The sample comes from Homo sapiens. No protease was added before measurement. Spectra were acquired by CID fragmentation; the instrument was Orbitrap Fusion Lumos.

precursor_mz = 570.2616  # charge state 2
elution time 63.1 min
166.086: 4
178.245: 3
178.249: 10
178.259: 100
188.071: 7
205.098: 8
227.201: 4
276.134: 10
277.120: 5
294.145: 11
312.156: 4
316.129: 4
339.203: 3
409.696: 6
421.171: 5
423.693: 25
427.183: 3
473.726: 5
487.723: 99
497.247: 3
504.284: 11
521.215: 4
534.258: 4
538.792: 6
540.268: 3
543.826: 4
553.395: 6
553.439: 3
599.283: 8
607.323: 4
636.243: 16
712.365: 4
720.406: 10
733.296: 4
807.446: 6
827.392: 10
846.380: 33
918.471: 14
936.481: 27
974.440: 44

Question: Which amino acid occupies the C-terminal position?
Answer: Phenylalanine (F)

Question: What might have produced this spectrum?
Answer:
1. GHYYDPLQF	0.99

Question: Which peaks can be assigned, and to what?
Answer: b8(2+) (487.72) | b8 (974.44) | b7 (846.38) | b7(2+) (423.69) | b5 (636.24) | y4 (504.28) | y2 (294.15) | y2-18 (276.13) | y2-17 (277.12) | b4 (521.22) | b6 (733.30) | y1 (166.09) | int PLQ (339.20)

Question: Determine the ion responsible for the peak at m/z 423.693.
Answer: m/z 423.693: b7(2+), the first 7 residues (GHYYDPL), charge 2+.

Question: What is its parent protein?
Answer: Protein CASC3 (CASC3, O15234), residues 545 to 553.

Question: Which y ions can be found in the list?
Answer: y1, y2 and y4.